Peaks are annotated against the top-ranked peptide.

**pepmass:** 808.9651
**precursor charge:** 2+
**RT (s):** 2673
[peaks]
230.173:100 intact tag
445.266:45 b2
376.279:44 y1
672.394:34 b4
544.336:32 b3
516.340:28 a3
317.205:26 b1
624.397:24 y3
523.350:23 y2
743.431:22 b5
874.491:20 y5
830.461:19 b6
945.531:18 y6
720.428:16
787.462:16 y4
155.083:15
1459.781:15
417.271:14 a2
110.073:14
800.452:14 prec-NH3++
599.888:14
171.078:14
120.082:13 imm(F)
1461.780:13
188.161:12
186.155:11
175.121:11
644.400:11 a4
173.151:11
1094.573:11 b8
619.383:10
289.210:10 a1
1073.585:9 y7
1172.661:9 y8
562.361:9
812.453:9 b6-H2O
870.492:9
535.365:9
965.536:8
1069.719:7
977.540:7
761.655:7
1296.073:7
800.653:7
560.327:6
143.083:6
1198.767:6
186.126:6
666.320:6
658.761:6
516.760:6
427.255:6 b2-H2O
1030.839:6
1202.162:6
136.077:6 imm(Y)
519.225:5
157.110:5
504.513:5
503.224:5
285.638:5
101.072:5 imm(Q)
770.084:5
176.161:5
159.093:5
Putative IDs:
  [+229.1629]-SQVQASYTFK[+229.1629], probability 99%
Formula: C68[13C]8H119N15[15N]2O21
Monoisotopic mass: 1615.8976 Da
Precursor error: +11.2 ppm
Order not fixed by the main ion series: none

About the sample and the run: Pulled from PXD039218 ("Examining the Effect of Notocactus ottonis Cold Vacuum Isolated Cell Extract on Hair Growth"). Sample conditions: organism: Mus musculus; material: skin; treatment: vehicle (propylene glycol, ethanol, water); time: 1 week; fraction: 4. Protease used: trypsin. Instrument and fragmentation method: Q Exactive, HCD.